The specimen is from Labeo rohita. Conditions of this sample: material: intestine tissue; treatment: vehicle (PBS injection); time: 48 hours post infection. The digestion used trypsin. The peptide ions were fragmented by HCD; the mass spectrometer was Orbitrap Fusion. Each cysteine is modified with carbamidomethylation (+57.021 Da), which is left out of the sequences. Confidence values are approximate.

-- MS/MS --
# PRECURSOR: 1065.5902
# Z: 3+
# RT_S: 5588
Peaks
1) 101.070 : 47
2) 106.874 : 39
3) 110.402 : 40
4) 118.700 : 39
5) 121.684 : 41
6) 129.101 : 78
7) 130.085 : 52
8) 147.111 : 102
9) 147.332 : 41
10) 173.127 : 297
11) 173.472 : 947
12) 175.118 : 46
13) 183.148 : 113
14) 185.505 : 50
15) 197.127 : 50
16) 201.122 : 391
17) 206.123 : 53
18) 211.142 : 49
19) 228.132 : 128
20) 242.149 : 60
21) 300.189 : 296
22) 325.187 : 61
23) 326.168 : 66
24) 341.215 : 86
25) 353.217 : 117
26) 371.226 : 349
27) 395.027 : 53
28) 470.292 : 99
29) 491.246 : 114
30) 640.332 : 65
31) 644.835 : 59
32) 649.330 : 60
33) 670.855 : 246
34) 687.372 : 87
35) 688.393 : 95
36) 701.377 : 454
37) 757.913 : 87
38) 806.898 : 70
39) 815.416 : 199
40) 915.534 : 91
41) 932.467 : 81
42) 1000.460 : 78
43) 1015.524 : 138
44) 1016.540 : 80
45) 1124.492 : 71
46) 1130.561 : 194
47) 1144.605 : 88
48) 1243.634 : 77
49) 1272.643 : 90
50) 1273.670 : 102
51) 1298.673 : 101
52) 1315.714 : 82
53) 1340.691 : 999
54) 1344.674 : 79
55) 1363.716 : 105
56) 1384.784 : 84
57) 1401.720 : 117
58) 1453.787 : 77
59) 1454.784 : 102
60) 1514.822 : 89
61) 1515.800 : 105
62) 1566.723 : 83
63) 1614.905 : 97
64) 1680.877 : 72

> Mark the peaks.
m/z 101.070: imm Q
m/z 129.101: y1-H2O
m/z 130.085: y1-NH3
m/z 147.111: y1
m/z 173.127: a2
m/z 183.148: internal LP-CO
m/z 201.122: b2
m/z 211.142: internal LP
m/z 228.132: internal VQ
m/z 242.149: internal QL
m/z 300.189: b3
m/z 325.187: internal INP
m/z 326.168: internal PLD
m/z 341.215: internal IVQ
m/z 353.217: b4-H2O
m/z 371.226: b4
m/z 470.292: b5
m/z 491.246: y4
m/z 644.835: b13^2
m/z 670.855: y12^2
m/z 701.377: y6
m/z 757.913: b15^2
m/z 815.416: y7
m/z 1015.524: y9
m/z 1130.561: y10
m/z 1243.634: y11
m/z 1340.691: y12
m/z 1401.720: b14
m/z 1453.787: y13
m/z 1454.784: y13+i
m/z 1514.822: b15
m/z 1515.800: b29-H2O^2
m/z 1680.877: y15

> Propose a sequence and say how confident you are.
SIVAVNENPAVHGLIVQLPLDSINPINTEK
ID confidence: confident

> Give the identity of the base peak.
Identity of m/z 1340.691: y12 - the last 12 residues (PLDSINPINTEK), charge 1+.

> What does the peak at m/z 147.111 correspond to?
m/z 147.111 is y1: the last residue (K), charge 1+.